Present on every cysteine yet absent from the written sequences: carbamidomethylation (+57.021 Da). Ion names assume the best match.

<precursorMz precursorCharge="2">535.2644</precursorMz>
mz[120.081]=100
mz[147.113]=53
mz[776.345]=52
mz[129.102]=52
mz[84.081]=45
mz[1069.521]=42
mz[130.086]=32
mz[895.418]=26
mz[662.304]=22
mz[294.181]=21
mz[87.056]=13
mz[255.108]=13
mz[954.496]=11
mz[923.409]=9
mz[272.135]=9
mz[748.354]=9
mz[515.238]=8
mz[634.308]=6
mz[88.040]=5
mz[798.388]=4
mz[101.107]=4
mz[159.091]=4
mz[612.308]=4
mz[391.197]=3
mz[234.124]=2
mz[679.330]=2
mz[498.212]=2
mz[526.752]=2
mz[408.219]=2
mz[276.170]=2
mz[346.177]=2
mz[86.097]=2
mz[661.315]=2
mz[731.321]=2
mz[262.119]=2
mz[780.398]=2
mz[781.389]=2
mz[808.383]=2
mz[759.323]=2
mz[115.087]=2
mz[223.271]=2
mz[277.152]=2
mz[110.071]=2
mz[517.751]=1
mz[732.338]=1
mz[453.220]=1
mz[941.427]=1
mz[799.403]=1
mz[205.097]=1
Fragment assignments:
- 84.081: Imm-K-NH3
- 87.056: Imm-N
- 88.040: a_1
- 101.107: Imm-K
- 120.081: Imm-F
- 129.102: y_1-H2O
- 130.086: y_1-NH3
- 147.113: y_1
- 159.091: Imm-W
- 205.097: int(GF)
- 234.124: int(FN-CO)
- 255.108: b_2-NH3
- 262.119: int(FN)
- 272.135: b_2
- 276.170: y_2-H2O
- 277.152: y_2-NH3
- 294.181: y_2
- 391.197: y_3-NH3
- 408.219: y_3
- 498.212: b_4-NH3
- 515.238: b_4
- 526.752: p-NH3++
- 612.308: y_5
- 634.308: a_5
- 662.304: b_5
- 748.354: a_6
- 759.323: b_6-NH3
- 776.345: b_6
- 798.388: y_6
- 895.418: a_7
- 923.409: b_7
- 954.496: y_7
- 1069.521: p
Peptide: DRWGFNFK (99%)
Modifications: none; Chemical formula: C51H68N14O12; Calculated monoisotopic mass: 1068.5141 Da; Intensity explained: 95%; Cleavages seen: 7 of 7; Species: Nitrososphaera viennensis

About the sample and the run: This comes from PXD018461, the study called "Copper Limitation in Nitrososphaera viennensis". Sample source (organism): Nitrososphaera viennensis EN76. Experimental condition: strain: EN76; material: cells; treatment: copper limitation (TETA chelator); time: 13 days; extract: TRIzol protein extract. Proteins were proteolysed with trypsin. Instrument for these spectra: Q Exactive Plus. Processing: isotope clusters collapsed and converted to charge 1; other peaks left as measured.